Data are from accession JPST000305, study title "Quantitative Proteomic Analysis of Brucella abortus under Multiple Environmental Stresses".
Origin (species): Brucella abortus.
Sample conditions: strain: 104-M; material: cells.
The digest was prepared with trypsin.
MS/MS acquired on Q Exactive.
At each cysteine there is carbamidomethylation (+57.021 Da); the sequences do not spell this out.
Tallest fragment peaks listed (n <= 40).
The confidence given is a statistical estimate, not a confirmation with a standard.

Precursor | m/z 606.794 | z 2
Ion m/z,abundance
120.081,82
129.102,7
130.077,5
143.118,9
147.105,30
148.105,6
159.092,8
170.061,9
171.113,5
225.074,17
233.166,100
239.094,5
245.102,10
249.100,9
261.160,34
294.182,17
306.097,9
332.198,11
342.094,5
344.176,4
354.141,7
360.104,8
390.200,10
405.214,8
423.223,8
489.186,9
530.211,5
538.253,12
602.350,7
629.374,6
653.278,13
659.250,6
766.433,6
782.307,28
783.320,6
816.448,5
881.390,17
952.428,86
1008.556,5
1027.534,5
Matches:
1) FIAVEDDEFK (confidence 99%)
Modifications: none
Elemental formula: C56H81N11O19
Calculated mass: 1211.5710 Da
Intensity explained: 66%
Bonds covered: 6 of 9
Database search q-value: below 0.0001
Precursor neutral mass: 1211.573 Da
Assigned peaks: 120.08 is imm. F | 129.10 is y1-H2O | 143.12 is int. AV-CO | 171.11 is int. AV | 233.17 is a2 | 261.16 is b2 | 294.18 is y2 | 332.20 is b3 | 342.09 is int. EDD-H2O | 360.10 is int. EDD | 405.21 is y3-H2O | 423.22 is y3 | 538.25 is y4 | 653.28 is y5 | 881.39 is y7 | 952.43 is y8
Likely co-fragmented peptide: SHEVPFILEHGQIVGR/3 at m/z 606.66, with 354.14 is b3 | 629.37 is y6 | 766.43 is y7 | 1008.56 is y9